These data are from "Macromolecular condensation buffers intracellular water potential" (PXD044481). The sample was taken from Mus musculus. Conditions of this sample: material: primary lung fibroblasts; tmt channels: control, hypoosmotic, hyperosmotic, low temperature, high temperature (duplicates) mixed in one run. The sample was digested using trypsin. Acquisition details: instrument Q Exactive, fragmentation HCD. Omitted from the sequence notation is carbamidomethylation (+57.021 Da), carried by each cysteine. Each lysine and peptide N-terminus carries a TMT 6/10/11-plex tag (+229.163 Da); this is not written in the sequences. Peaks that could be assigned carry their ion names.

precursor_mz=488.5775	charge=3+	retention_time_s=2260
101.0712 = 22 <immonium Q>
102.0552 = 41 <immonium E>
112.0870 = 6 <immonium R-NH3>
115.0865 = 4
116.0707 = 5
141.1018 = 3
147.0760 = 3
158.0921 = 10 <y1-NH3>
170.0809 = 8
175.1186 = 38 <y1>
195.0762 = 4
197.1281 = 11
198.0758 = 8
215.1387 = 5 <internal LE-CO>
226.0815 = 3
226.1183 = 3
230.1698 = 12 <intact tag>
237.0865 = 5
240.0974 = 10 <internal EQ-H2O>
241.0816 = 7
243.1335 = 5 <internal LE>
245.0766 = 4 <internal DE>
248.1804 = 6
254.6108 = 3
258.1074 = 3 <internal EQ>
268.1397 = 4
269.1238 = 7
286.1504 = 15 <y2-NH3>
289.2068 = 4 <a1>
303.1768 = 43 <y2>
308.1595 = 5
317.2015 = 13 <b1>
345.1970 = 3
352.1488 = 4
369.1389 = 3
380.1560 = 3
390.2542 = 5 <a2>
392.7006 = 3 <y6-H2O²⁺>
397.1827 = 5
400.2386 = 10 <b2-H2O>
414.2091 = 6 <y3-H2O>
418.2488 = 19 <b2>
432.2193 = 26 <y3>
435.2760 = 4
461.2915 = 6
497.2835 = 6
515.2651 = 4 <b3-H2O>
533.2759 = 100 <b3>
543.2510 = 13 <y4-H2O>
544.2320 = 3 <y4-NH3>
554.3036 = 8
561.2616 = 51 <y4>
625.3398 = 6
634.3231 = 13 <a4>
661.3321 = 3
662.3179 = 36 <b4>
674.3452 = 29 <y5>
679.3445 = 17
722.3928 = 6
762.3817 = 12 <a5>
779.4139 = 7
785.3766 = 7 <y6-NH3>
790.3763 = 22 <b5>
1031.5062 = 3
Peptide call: STDEQLEEQR (confidence 0.99)
Mods: only the fixed ones
Elemental formula: C56[13C]4H99N16[15N]O25
Monoisotopic mass: 1462.7103 Da
Precursor error: +0.3 ppm
Explained intensity: 77%
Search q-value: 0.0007
Protein match: Potassium channel tetramerisation domain containing 17 (Kctd17, E0CYQ0)
Protein positions: 205-214
Residues whose order the peaks leave open: none